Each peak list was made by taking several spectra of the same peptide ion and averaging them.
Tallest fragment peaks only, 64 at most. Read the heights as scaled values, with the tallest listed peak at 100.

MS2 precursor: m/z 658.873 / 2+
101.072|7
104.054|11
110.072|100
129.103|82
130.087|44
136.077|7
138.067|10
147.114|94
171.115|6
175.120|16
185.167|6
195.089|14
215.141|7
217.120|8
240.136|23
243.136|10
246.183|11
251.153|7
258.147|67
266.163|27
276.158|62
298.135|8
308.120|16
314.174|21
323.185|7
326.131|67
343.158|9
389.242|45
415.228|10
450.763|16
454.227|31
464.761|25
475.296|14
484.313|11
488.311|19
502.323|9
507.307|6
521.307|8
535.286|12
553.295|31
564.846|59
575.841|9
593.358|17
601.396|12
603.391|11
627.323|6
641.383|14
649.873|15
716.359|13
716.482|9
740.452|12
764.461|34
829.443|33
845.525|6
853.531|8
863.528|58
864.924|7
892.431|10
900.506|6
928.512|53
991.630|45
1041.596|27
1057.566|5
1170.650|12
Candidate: MGHKVYLVIEK
Reliability: 99%
Alternative assignments: -
Mods: none
Matched intensity: 82%
Bonds covered: 10 of 10
Protein match: Biosynthetic arginine decarboxylase (speA, P21170)
Location: 189-199
Taxon: Escherichia coli
Peak identities: 147.114 (y1); 276.158 (y2); 389.242 (y3); 488.311 (y4); 601.396 (y5); 764.461 (y6); 863.528 (y7); 991.630 (y8); 564.846 (y9(2+)); 593.358 (y10(2+)); 326.131 (b3); 454.227 (b4); 553.295 (b5); 716.359 (b6); 829.443 (b7); 415.228 (b7(2+)); 928.512 (b8); 464.761 (b8(2+)); 1041.596 (b9); 521.307 (b9(2+)); 1170.650 (b10); 129.103 (y1-H2O); 130.087 (y1-NH3); 258.147 (y2-H2O); 845.525 (y7-H2O); 308.120 (b3-H2O); 535.286 (b5-H2O); 298.135 (a3); 649.873 (parent-H2O(2+)); 195.089 (int(GH)); 215.141 (int(IE-CO)); 243.136 (int(IE)); 266.163 (int(HK)); 323.185 (int(GHK)); 475.296 (int(VYLV)); 104.054 (imm M); 110.072 (imm H); 136.077 (imm Y)

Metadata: The sample material stems from Escherichia coli. Fragmentation used: HCD.